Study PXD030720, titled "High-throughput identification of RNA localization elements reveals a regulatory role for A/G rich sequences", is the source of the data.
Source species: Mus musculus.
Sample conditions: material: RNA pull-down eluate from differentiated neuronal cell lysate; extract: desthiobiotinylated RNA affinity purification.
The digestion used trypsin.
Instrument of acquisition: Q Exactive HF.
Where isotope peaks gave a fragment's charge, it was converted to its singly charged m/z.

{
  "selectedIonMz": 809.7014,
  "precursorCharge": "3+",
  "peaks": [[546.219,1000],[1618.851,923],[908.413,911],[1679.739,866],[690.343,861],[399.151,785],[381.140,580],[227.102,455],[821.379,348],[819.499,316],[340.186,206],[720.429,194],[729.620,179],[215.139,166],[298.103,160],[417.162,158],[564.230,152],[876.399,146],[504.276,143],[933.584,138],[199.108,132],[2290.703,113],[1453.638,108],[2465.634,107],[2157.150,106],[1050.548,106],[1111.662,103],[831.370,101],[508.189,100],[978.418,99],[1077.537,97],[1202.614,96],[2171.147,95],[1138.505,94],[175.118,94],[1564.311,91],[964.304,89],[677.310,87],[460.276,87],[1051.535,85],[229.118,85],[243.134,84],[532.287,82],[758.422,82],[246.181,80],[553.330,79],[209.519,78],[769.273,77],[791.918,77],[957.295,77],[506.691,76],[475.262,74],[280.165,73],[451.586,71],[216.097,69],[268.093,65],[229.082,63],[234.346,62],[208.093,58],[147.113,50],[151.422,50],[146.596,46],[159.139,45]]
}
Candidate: [+42.0106]-ADSTFLAPELSDTESMGEETVR [confident]
Chemical formula: C101H159N25O42S
Explained intensity: 57%
Bond coverage: 12 of 21
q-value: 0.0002
From protein: PIH1 domain-containing protein 1 (Pih1d1, Q9CQJ2)
Location: 2-23
Observed mass: 2426.082 Da
Ions assigned: 175.118 y(1)+; 199.108 PE-CO internal; 215.139 EL-CO internal; 227.102 PE internal; 229.082 b(2)+; 243.134 EL internal; 298.103 b(3)-H2O+; 340.186 PEL internal; 399.151 b(4)-H2O+; 417.162 b(4)+; 504.276 y(4)+; 546.219 b(5)-H2O+; 564.230 b(5)+; 677.310 b(6)+; 690.343 y(6)+; 821.379 y(7)+; 831.370 y(15)-H2O++; 908.413 y(8)+; 1138.505 y(10)+; 1453.638 y(13)+; 1679.739 y(15)+